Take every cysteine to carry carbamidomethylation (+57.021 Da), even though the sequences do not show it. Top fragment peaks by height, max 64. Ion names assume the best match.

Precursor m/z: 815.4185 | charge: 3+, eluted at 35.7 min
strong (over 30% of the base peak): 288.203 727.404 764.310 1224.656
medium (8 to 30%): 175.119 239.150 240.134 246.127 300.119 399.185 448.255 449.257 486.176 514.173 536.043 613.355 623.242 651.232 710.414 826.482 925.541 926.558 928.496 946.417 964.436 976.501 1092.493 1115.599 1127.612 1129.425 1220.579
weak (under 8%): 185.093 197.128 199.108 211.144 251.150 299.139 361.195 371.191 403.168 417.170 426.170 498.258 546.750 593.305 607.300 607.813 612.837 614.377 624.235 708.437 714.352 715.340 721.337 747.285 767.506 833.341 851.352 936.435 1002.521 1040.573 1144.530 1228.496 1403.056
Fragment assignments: 288.20 = y2, 1224.66 = y11, 764.31 = b6, 727.40 = y6, 175.12 = y1, 826.48 = y7, 613.36 = y5, 300.12 = internal PSD, 1092.49 = b9, 925.54 = y8, 651.23 = b5, 1127.61 = y10, 1220.58 = b10, 486.18 = a4, 946.42 = b8-H2O, 514.17 = b4, 964.44 = b8, 399.19 = internal PSDV, 851.35 = b7, 1040.57 = y9, 833.34 = b7-H2O, 612.84 = y11^2+, 185.09 = internal PS, 546.75 = b9^2+, 417.17 = b7-H2O^2+, 426.17 = b7^2+, 211.14 = internal PL, 936.44 = a8, 498.26 = internal PSDVV, 251.15 = internal HI
Match: CSEHHISIQKPSDVVNPLDLR (confidence 99%)
Formula: C104H170N32O34S
Explained intensity: 63%
Backbone bonds with an ion: 15 of 20
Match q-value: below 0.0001
Source protein: Integrin alpha-2 (Itga2, Q62469)
Residues: 734-754
Order not fixed by the main ion series: C1-H4, P17-D19

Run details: The biological source of the sample is Mus musculus. Sample conditions: strain: GAN-KP gastric cancer cells; material: extracellular vesicles from conditioned medium. Proteolytic enzyme: trypsin. Instrument = Q Exactive.